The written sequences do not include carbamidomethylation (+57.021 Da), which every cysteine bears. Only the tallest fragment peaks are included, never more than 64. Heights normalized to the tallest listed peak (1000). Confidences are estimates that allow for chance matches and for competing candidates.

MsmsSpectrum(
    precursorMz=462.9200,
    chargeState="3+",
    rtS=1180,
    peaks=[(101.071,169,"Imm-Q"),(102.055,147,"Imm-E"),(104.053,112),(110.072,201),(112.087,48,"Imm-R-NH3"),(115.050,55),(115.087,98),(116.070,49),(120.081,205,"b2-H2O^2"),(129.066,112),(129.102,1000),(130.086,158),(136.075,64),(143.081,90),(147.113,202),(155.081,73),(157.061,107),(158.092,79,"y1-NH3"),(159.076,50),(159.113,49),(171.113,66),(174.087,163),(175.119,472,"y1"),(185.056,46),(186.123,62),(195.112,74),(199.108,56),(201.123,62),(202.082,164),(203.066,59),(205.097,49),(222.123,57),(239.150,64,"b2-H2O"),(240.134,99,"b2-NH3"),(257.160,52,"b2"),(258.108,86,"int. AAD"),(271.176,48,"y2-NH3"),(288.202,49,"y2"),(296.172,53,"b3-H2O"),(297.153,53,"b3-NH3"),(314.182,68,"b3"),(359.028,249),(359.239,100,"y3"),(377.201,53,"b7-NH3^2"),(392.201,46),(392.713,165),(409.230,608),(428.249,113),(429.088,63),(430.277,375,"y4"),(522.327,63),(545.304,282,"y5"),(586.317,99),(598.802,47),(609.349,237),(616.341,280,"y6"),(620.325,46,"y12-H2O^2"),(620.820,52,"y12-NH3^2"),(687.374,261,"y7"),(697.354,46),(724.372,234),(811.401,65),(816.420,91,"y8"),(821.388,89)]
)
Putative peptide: KQGKQEAADAALR with an M+1 precursor [probable, 85%]
PTMs: none; Elemental formula: C57H100N20O20; Monoisotopic mass: 1384.7423 Da; Matched intensity: 37%; Species: Homo sapiens; Precursor neutral mass: 1385.738 Da (M+1 peak)

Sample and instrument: Species of origin: Homo sapiens. Sample conditions: material: cultured cells; fraction: HILIC fraction 14. The digest was prepared with trypsin. The fragmentation method was HCD.